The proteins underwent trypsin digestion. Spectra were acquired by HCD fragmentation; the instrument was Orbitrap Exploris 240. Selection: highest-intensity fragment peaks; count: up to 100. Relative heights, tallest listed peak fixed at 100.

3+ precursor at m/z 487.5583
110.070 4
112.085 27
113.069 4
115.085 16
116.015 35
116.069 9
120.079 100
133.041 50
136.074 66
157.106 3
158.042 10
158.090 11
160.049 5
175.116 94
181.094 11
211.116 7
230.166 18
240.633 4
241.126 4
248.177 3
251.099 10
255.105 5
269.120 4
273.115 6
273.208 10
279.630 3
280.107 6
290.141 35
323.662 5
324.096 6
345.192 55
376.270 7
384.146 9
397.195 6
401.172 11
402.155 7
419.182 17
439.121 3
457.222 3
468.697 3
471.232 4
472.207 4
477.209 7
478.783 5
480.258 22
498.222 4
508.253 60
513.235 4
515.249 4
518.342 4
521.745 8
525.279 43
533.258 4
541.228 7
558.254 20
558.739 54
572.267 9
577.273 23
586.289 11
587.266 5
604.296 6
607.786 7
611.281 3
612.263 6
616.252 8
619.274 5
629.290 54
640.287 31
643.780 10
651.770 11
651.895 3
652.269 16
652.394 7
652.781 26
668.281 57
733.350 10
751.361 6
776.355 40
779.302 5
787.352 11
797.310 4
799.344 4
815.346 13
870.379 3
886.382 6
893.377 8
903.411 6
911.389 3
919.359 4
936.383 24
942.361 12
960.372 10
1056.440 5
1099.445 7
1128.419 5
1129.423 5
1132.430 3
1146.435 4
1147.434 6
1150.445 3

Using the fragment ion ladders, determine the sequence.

Precursor: m/z 487.5583; charge: 3+; neutral mass: 1459.653 Da.

In the y series, reading runs from the C-terminus and begins at water plus a proton (19.018):
y1 175.116: +156.098 = R
y2 290.141: +115.025 = D
y3 419.182: +129.041 = E
Last y -> MH+ (whole peptide): 1041.48 = an unresolved gap

b fragments, read from the N-terminus, starting with one proton (1.007):
b1 345.192: +344.185 = D with the terminal +229.16
b2 508.253: +163.061 = Y
b3 668.281: +160.028 = C(+57.02)
b4 815.346: +147.065 = F
b5 886.382: +71.036 = A

Between the cleavages of b 886.382 and y 419.182, by the precursor mass: 156.10 = R

This spectrum was matched to [+229.1629]-DYC[+57.0215]FAREDR, which has a computed mass of 1459.672 Da.

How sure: 0.99
Ions assigned: 112.085: imm(R-NH3), 120.079: imm(F), 133.041: imm(C(cam)), 136.074: imm(Y), 157.106: y1-H2O, 158.090: y1-NH3, 175.116: y1, 230.166: whole tag, 273.115: y2-NH3, 279.630: y4-NH3^2, 290.141: y2, 323.662: y5^2, 324.096: internal-YC[+57.0215], 345.192: b1, 397.195: y6^2, 401.172: y3-H2O, 402.155: y3-NH3, 419.182: y3, 468.697: y7-NH3^2, 472.207: internal-ARED, 477.209: y7^2, 480.258: a2, 508.253: b2, 513.235: b6-NH3^2, 521.745: b6^2, 558.254: y4-NH3, 558.739: y8^2, 629.290: y5-NH3, 640.287: a3, 643.780: b8^2, 668.281: b3, 776.355: y6-NH3, 787.352: a4, 815.346: b4, 886.382: b5, 936.383: y7-NH3, 1099.445: y8-NH3